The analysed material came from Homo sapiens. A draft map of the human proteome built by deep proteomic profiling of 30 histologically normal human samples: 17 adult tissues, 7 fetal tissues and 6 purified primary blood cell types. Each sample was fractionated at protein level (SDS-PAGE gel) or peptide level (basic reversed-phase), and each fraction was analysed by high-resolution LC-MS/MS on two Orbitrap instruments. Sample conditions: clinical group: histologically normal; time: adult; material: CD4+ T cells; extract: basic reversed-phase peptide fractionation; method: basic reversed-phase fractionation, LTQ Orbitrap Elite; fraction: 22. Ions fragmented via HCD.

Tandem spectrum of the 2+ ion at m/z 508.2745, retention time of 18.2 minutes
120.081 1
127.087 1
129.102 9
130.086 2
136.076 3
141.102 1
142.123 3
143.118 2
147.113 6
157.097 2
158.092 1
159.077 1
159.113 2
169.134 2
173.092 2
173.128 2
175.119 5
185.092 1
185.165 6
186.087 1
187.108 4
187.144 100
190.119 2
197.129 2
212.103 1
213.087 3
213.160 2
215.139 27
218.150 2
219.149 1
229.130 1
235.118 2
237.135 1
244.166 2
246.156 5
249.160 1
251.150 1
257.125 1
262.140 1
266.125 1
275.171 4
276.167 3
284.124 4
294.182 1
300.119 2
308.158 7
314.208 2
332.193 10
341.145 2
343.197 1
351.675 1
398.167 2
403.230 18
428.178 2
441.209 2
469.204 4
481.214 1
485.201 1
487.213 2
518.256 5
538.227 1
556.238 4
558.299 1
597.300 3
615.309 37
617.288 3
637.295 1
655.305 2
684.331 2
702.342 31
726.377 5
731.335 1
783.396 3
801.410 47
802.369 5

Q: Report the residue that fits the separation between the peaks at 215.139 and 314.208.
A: Measured gap 99.069 versus residue mass 99.068: a match to valine (V).

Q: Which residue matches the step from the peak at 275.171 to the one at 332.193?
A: Taking the difference yields 57.022, in agreement with glycine (G), residue mass 57.021.

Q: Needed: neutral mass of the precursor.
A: Neutral mass: 1014.534 Da; formula: (m/z − 1.00728) × 2.

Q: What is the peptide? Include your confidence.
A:
* TIVSPDAGGAK	0.99

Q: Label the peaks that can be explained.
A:
129.10 y1-H2O
130.09 y1-NH3
147.11 y1
157.10 SP-CO internal
159.11 VS-CO internal
185.09 SP internal
185.17 IV-CO internal
186.09 AGG internal
187.11 VS internal
187.14 a2
197.13 b2-H2O
213.09 PD internal
213.16 IV internal
215.14 b2
218.15 y2
257.13 AGGA internal
275.17 y3
284.12 PDA internal
300.12 SPD internal
308.16 y7++
314.21 b3
332.19 y4
341.15 PDAG internal
351.68 y8++
398.17 PDAGG internal
403.23 y5
469.20 PDAGGA internal
518.26 y6
597.30 y7-H2O
615.31 y7
684.33 y8-H2O
702.34 y8
783.40 y9-H2O
801.41 y9

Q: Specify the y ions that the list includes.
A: y1, y2, y3, y4, y5, y6, y7, y8 and y9.

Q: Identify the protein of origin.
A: Ribose-phosphate pyrophosphokinase 1 (PRPS1, P60891), residues 166 to 176.

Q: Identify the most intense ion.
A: What appears at m/z 187.144 is a2, namely the first 2 residues (TI), charge 1+, minus CO.